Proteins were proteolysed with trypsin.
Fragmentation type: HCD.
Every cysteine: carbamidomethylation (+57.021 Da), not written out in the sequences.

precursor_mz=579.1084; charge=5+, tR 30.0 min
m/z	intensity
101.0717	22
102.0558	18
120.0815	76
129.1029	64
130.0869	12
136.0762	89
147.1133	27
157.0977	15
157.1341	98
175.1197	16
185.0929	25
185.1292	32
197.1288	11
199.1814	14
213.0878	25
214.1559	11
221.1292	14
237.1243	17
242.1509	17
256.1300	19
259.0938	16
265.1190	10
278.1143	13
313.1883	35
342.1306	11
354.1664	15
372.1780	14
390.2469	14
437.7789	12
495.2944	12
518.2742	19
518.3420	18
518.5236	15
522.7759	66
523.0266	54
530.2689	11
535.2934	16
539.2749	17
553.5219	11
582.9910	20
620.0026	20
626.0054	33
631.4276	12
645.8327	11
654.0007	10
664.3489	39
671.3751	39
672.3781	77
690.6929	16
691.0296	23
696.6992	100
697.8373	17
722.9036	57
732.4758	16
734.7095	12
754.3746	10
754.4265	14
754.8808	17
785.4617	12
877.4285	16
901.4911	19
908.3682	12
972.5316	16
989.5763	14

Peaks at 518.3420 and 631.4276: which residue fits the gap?
The spacing of 113.0856 matches leucine or isoleucine (L/I), whose residue mass is 113.0841.

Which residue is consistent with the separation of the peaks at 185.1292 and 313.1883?
Observed 128.0591, residue mass 128.0586, matched to glutamine (Q).

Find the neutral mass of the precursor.
With 1.00728 as the proton mass, (m/z − 1.00728) × 5 = 2890.506 Da.

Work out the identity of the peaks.
147.1133 y1 +K | 390.2469 y3 +SR | 518.3420 y4 +K | 631.4276 y5 +L | 732.4758 y6 +T | 437.7789 y8(2+) +AA | 989.5763 y9 +D | 495.2944 y9(2+) | 722.9036 y13(2+) | 582.9910 y16(3+) +SSK | 626.0054 y17(3+) +E | 664.3489 y18(3+) +D | 696.6992 y19(3+) +P | 734.7095 y20(3+) +N | 185.1292 b2 +AI | 313.1883 b3 +Q | 129.1029 y1-H2O | 130.0869 y1-NH3 | 672.3781 b6-H2O | 157.1341 a2 | 185.0929 PD-CO internal | 213.0878 PD internal | 214.1559 IQ-CO internal | 237.1243 TY-CO internal | 242.1509 IQ internal | 265.1190 TY internal | 278.1143 YN internal | 342.1306 PDE internal | 101.0717 imm(Q) | 102.0558 imm(E) | 136.0762 imm(Y)

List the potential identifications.
AIQLTYNPDESSKPNMIDAATLKSRK
P(correct): 99%

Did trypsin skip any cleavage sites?
Cleavage did not occur after K23 and R25; the total is 2.

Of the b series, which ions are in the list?
b2 and b3.

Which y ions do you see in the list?
y1, y3, y4, y5, y6, y8, y9, y13, y16, y17, y18, y19 and y20.